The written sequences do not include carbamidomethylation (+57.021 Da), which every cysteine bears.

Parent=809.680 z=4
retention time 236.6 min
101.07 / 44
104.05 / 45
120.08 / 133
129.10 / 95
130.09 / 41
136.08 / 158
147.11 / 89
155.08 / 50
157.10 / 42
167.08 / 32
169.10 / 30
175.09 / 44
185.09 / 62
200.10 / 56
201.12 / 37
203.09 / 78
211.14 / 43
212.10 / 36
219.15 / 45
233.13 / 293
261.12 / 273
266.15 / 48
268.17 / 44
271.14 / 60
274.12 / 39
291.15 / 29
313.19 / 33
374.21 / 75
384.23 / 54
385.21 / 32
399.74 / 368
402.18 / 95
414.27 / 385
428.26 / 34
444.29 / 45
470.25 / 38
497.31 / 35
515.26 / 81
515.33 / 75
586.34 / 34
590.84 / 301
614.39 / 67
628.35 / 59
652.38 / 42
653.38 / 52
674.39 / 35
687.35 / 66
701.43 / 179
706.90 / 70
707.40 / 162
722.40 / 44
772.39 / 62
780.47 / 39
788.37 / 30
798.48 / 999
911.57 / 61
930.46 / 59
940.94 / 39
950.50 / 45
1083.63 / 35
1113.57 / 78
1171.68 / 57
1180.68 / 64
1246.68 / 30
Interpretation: MAAQIIGNMYSLTDQKDLAPYLPSVTPGLK (0.90)
Modified residues: none
Chemical formula: C145H235N35O44S2
Calculated monoisotopic mass: 3234.6669 Da
Bonds covered: 12 of 29
Source protein: Stalled ribosome sensor GCN1 (GCN1, Q92616)
Protein's organism: Homo sapiens
Order not fixed by the main ion series: M1-A2, G7-M9, Y10-A19, P20-Y21, V25-T26, P27-L29
Ions assigned:
101.07 / 44 imm Q
104.05 / 45 imm M
120.08 / 133 unassigned
129.10 / 95 y1-H2O
130.09 / 41 y1-NH3
136.08 / 158 imm Y
147.11 / 89 y1
155.08 / 50 internal-PG
157.10 / 42 internal-PS-CO
167.08 / 32 internal-PS-H2O
169.10 / 30 internal-AP
175.09 / 44 a2
185.09 / 62 internal-PS
200.10 / 56 internal-AQ
201.12 / 37 internal-SL
203.09 / 78 b2
211.14 / 43 internal-LP
212.10 / 36 unassigned
219.15 / 45 unassigned
233.13 / 293 internal-PY-CO
261.12 / 273 internal-PY
266.15 / 48 unassigned
268.17 / 44 internal-PGL
271.14 / 60 internal-AAQ
274.12 / 39 b3
291.15 / 29 unassigned
313.19 / 33 internal-AQI
374.21 / 75 internal-PYL
384.23 / 54 internal-AAQI
385.21 / 32 internal-PSVT
399.74 / 368 y8++
402.18 / 95 b4
414.27 / 385 y4
428.26 / 34 internal-KDLA
444.29 / 45 unassigned
470.25 / 38 unassigned
497.31 / 35 y5-H2O
515.26 / 81 unassigned
515.33 / 75 unassigned
586.34 / 34 y11++
590.84 / 301 unassigned
614.39 / 67 y6
628.35 / 59 b6
652.38 / 42 unassigned
653.38 / 52 unassigned
674.39 / 35 unassigned
687.35 / 66 unassigned
701.43 / 179 y7
706.90 / 70 unassigned
707.40 / 162 unassigned
722.40 / 44 unassigned
772.39 / 62 unassigned
780.47 / 39 y8-H2O
788.37 / 30 unassigned
798.48 / 999 y8
911.57 / 61 y9
930.46 / 59 b9
940.94 / 39 unassigned
950.50 / 45 unassigned
1083.63 / 35 unassigned
1113.57 / 78 unassigned
1171.68 / 57 y11
1180.68 / 64 unassigned
1246.68 / 30 unassigned

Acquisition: Species: Homo sapiens. Sample details: material: cell line; strain: IOSE397. The digest was prepared with trypsin. Spectra were acquired by HCD fragmentation.